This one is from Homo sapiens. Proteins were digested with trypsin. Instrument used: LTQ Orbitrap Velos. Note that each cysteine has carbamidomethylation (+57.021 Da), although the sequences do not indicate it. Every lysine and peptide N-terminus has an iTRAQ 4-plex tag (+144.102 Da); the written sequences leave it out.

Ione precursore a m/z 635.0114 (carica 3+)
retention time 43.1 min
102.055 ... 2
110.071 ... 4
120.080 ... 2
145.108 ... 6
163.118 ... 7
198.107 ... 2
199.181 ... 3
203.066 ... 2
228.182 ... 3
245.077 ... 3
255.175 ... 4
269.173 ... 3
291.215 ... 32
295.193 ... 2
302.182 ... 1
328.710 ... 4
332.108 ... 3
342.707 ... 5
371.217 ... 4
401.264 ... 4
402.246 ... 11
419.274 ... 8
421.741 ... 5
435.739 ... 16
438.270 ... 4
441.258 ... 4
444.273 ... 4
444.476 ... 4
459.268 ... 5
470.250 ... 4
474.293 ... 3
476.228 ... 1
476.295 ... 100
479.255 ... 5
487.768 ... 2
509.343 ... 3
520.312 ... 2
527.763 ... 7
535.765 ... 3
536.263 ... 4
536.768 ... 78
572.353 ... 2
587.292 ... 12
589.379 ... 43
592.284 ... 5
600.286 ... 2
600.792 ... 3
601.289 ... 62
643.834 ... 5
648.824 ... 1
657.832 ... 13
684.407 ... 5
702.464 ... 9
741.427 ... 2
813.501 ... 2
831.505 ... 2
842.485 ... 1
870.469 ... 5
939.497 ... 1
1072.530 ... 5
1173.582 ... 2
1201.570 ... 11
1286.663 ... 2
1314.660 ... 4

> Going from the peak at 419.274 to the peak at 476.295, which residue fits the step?
A gap of 57.021 fits glycine (G), residue mass 57.021.

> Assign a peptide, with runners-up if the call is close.
RHVFGESDELIGQK
Confidence in the match: high, 99%

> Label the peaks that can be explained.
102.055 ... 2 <immonium E>
110.071 ... 4 <immonium H>
120.080 ... 2 <immonium F>
145.108 ... 6 <tag ion>
163.118 ... 7 <?>
198.107 ... 2 <?>
199.181 ... 3 <?>
203.066 ... 2 <SD internal>
228.182 ... 3 <?>
245.077 ... 3 <DE internal>
255.175 ... 4 <?>
269.173 ... 3 <b3^2>
291.215 ... 32 <y1>
295.193 ... 2 <y4^2>
302.182 ... 1 <?>
328.710 ... 4 <?>
332.108 ... 3 <ESD internal>
342.707 ... 5 <b4^2>
371.217 ... 4 <b5^2>
401.264 ... 4 <y2-H2O>
402.246 ... 11 <y2-NH3>
419.274 ... 8 <y2>
421.741 ... 5 <?>
435.739 ... 16 <b6^2>
438.270 ... 4 <b2>
441.258 ... 4 <?>
444.273 ... 4 <?>
444.476 ... 4 <?>
459.268 ... 5 <y3-NH3>
470.250 ... 4 <b7-H2O^2>
474.293 ... 3 <?>
476.228 ... 1 <?>
476.295 ... 100 <y3>
479.255 ... 5 <b7^2>
487.768 ... 2 <?>
509.343 ... 3 <a3>
520.312 ... 2 <b3-NH3>
527.763 ... 7 <b8-H2O^2>
535.765 ... 3 <?>
536.263 ... 4 <?>
536.768 ... 78 <b8^2>
572.353 ... 2 <y4-NH3>
587.292 ... 12 <?>
589.379 ... 43 <y4>
592.284 ... 5 <b9-H2O^2>
600.286 ... 2 <?>
600.792 ... 3 <?>
601.289 ... 62 <b9^2>
643.834 ... 5 <?>
648.824 ... 1 <b10-H2O^2>
657.832 ... 13 <b10^2>
684.407 ... 5 <b4>
702.464 ... 9 <y5>
741.427 ... 2 <b5>
813.501 ... 2 <y6-H2O>
831.505 ... 2 <y6>
842.485 ... 1 <?>
870.469 ... 5 <b6>
939.497 ... 1 <b7-H2O>
1072.530 ... 5 <b8>
1173.582 ... 2 <a9>
1201.570 ... 11 <b9>
1286.663 ... 2 <a10>
1314.660 ... 4 <b10>

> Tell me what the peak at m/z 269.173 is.
The peak at m/z 269.173 comes from b3^2, that is, the first 3 residues (RHV), charge 2+.

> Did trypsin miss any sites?
Yes: after R1 (1 in all).

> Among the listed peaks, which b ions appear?
b2, b3, b4, b5, b6, b7, b8, b9 and b10.